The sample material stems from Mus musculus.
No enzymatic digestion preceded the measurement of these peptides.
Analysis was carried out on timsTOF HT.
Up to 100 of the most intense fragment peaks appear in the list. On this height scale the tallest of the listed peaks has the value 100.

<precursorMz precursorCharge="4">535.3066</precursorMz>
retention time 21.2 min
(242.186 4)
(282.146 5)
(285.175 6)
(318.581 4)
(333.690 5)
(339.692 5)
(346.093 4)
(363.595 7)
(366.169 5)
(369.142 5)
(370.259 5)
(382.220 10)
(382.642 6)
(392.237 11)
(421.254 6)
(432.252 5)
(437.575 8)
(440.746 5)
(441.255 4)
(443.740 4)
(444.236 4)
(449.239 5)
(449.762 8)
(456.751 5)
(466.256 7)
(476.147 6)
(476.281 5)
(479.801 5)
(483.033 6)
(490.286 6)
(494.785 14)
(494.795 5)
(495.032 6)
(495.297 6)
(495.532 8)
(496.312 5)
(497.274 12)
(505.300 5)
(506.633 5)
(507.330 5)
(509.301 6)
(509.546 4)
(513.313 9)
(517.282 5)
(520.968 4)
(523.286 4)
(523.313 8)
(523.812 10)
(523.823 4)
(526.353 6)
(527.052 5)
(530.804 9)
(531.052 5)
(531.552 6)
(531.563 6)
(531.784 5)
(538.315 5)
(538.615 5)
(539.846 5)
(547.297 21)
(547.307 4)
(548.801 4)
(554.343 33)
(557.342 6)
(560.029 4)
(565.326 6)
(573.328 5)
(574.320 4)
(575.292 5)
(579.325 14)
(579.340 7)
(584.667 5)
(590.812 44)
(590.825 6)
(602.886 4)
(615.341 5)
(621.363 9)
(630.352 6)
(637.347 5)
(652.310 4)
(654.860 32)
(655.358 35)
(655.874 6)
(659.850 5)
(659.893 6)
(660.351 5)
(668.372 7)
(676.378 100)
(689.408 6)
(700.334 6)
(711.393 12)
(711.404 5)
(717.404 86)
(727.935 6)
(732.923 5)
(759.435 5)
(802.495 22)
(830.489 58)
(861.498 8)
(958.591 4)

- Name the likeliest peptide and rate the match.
  NVRALYIKSTMGKPQRLY (near certain, 99%)

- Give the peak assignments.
  - 242.186: int. IK
- 382.220: int. PQR
- 441.255: b4
- 479.801: b8^2+
- 523.313: b9^2+
- 523.812: b9^2+ 13C
- 530.804: prec-H2O^4+
- 531.052: prec-NH3^4+
- 547.297: y9^2+
- 554.343: b5
- 565.326: b10-NH3^2+
- 579.325: y4
- 590.812: y10^2+
- 630.352: b11-H2O^2+
- 654.860: y11^2+
- 655.358: y11^2+ 13C
- 676.378: y5
- 689.408: a6
- 711.404: y12^2+
- 717.404: b6
- 802.495: a7
- 830.489: b7
- 861.498: y7
- 958.591: b8

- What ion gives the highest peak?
  m/z 676.378 is assigned as y5, that is, the last 5 residues (PQRLY), charge 1+.